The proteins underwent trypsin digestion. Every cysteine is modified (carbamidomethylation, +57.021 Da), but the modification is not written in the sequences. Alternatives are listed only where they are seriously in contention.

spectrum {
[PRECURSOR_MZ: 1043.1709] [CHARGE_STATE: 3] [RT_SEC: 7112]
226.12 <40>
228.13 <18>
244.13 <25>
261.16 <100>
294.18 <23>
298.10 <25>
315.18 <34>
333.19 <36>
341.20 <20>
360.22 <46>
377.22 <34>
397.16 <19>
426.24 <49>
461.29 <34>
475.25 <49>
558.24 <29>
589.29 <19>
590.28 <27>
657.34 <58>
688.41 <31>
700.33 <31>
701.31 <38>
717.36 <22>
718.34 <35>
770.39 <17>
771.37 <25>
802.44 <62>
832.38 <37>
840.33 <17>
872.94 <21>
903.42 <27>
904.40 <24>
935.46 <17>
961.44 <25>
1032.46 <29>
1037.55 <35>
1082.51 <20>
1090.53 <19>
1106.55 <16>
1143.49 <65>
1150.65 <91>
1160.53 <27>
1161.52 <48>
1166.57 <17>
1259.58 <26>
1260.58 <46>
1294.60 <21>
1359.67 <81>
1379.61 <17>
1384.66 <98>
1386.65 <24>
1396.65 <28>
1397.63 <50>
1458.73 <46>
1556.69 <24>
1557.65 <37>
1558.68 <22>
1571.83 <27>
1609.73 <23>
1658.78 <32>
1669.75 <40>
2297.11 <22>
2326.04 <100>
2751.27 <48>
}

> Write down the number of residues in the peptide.
27 residues.

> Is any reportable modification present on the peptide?
No modification to report.

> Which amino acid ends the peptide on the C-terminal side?
Lysine (K)

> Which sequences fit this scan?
{"KTFPTINPTTEEVICHVQEADQNDVNK": "almost certain"}

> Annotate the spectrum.
- y20, 2326.04
- y2, 261.16
- b24(2+), 1384.66
- b12, 1359.67
- y10-17, 1143.49
- b7, 802.44
- y4, 475.25
- int. PTIN, 426.24
- y24, 2751.27
- b13, 1458.73
- y3, 360.22
- y14, 1669.75
- y7, 832.38
- b3, 377.22
- y6-17, 700.33
- b6, 688.41
- y9, 1032.46
- int. PTTEE, 558.24
- y12, 1396.65
- y10, 1160.53
- b14, 1571.83
- y8, 903.42
- y11, 1259.58
- y2-17, 244.13
- int. CH, 298.10
- y13, 1556.69
- y6, 717.36
- y5, 589.29
- int. CHV, 397.16
- int. IN, 228.13
- y12-17, 1379.61

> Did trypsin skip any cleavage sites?
Missed cleavages: 1; C-terminal to K1.

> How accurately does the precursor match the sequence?
The m/z should be 1043.1715 in theory, so the error is -0.6 ppm.